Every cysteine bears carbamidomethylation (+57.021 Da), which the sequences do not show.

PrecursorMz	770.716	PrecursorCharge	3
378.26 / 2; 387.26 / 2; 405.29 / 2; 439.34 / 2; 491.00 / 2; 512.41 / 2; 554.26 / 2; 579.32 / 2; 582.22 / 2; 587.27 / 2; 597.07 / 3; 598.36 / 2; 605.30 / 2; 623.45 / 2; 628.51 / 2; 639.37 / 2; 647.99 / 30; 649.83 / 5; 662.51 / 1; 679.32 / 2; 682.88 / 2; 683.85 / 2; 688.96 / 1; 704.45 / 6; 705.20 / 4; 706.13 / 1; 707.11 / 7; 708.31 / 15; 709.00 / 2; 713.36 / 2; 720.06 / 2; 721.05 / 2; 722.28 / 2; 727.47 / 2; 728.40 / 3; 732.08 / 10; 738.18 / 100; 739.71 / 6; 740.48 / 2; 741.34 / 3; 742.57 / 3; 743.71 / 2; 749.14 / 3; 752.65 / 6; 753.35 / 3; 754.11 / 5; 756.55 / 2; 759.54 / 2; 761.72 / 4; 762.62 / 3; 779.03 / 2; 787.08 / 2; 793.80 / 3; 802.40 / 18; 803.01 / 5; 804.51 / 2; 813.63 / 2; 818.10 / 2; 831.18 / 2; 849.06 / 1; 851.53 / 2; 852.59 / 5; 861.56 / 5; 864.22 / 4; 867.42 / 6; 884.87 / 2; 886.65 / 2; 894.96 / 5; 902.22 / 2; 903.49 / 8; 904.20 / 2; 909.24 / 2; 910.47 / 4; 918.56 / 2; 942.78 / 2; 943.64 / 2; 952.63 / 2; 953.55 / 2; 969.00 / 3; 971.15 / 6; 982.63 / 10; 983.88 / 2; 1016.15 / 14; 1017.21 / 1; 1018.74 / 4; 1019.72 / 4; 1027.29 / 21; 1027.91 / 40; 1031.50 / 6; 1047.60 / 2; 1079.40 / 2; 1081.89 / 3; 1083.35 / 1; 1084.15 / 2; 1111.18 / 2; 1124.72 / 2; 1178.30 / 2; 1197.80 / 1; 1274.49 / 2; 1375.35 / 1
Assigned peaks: 491.00 is b4; 647.99 is y11^2; 707.11 is b6; 738.18 is prec-98^3; 753.35 is y14-98^2; 802.40 is y14^2; 910.47 is y16^2; 982.63 is y18-98^2; 1016.15 is b9; 1017.21 is b9+i; 1027.91 is b18^2; 1031.50 is y18^2
Likeliest peptide: TFEISEPVIPLSQSQQRLS[+79.9663]A
Estimated probability: 75%
Next best: TFEISEPVIPLSQS[+79.9663]QQRLSA [15%]; TFEISEPVIPLS[+79.9663]QSQQRLSA [5%]
Protein match: Non-structural maintenance of chromosomes element 4 (Nsmce4a, G3XA30); Protein's organism: Mus musculus; Precursor neutral mass: 2309.126 Da

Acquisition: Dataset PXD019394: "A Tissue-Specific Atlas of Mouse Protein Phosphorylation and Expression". The sample material stems from Mus musculus. Conditions of this sample: run type: fraction series; material: testis; extract: phosphopeptides, SCX-IMAC enrichment; fraction: 3. Digested with trypsin. Setup: LTQ Orbitrap, CID. Fragment tolerance: 0.5 m/z.